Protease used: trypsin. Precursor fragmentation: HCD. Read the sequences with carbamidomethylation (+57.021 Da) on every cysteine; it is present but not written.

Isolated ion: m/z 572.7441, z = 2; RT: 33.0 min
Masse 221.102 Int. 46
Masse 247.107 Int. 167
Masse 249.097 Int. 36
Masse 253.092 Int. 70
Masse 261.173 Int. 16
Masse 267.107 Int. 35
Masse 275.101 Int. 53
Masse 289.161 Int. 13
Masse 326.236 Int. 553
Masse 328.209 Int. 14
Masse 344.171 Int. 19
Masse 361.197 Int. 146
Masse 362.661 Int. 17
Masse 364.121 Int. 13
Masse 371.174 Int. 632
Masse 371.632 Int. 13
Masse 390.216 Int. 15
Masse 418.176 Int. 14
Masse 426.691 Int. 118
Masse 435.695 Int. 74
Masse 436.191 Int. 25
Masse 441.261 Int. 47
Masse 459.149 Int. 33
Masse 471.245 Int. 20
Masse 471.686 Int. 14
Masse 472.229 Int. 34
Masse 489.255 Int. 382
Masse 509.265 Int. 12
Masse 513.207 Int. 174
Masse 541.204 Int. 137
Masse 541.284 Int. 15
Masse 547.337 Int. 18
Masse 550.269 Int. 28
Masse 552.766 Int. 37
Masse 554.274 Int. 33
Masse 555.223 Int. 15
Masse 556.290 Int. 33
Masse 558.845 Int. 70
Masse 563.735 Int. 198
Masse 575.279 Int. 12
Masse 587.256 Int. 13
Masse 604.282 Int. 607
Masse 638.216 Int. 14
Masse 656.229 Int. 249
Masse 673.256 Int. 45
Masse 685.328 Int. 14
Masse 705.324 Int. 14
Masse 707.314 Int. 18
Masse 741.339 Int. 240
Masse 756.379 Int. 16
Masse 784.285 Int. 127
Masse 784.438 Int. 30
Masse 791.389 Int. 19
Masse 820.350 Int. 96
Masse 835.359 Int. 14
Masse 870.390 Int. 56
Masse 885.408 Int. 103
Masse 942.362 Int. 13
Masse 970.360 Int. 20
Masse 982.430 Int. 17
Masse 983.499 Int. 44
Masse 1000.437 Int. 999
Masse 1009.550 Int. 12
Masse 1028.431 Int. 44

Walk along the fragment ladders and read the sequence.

Since the precursor at m/z 572.7441 has charge 2+, its neutral mass is 1143.474 Da.

y series, C-terminal end first, starting from the mass of water plus a proton (19.018):
y2 361.197: +342.179 = a gap that may be R + W (this step gives no order)
y3 489.255: +128.058 = Q
y4 604.282: +115.027 = D
y5 741.339: +137.057 = H
y6 870.390: +129.051 = E
Spacing between the final y ion and MH+: 274.09 = a gap that may be C(+57.02) + N (this step gives no order)

b ions read from the N-terminal end; the starting point is a proton (1.007):
b? 275.101: +274.094 = residues not identified by this step
b? 541.204: +266.103 = a gap that may be E + H (this step gives no order)
b? 656.229: +115.025 = D
b? 784.285: +128.056 = Q
b? 970.360: +186.075 = W
MH+ - H2O - last b ion: 156.11 = R

Putting the steps together: <gap 274.094>EHDQWR. This is not a full sequence.

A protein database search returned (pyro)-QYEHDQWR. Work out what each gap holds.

(pyro)-QY weighs 274.095, for the gap of 274.094.
Its calculated mass is 1143.473 Da, and the precursor gives 1143.474.

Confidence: 99%
Annotation: y(2) at 361.197 | y(3) at 489.255 | y(4) at 604.282 | y(5) at 741.339 | y(5)(2+) at 371.174 | y(6) at 870.390 | y(6)(2+) at 435.695 | b(2) at 275.101 | b(4) at 541.204 | b(5) at 656.229 | b(6) at 784.285 | b(7) at 970.360 | y(2)-17 at 344.171 | y(3)-18 at 471.245 | y(3)-17 at 472.229 | y(4)-17 at 587.256 | y(5)-17(2+) at 362.661 | y(6)-18(2+) at 426.691 | b(5)-18 at 638.216 | a(2) at 247.107 | a(4) at 513.207 | precursor-18(2+) at 563.735 | internal EH-18 at 249.097 | internal HD at 253.092 | internal EH at 267.107